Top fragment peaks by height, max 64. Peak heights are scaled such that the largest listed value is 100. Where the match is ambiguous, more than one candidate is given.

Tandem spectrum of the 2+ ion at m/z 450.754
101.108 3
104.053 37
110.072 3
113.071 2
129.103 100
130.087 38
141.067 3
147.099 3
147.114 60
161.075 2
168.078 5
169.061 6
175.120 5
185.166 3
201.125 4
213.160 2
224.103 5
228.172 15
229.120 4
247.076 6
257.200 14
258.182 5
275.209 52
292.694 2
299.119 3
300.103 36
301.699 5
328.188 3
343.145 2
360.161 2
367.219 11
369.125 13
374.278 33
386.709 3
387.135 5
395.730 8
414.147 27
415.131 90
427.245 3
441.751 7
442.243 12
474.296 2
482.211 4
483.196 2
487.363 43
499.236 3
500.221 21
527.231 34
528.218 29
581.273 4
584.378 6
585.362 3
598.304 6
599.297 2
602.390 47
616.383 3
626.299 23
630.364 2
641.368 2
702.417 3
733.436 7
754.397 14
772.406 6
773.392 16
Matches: not identified
Measured neutral mass: 899.493 Da

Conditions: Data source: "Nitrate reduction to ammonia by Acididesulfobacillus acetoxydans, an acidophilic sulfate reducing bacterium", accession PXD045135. The sample was taken from Acididesulfobacillus acetoxydans. Conditions of this sample: strain: DSM 29876; material: cells; medium: anoxic basal medium with glycerol and yeast extract; time: mid-exponential phase; treatment: sulfate as electron acceptor (20 mM sulfate). Digested with trypsin. Instrument: Orbitrap Exploris 480; fragmentation: HCD.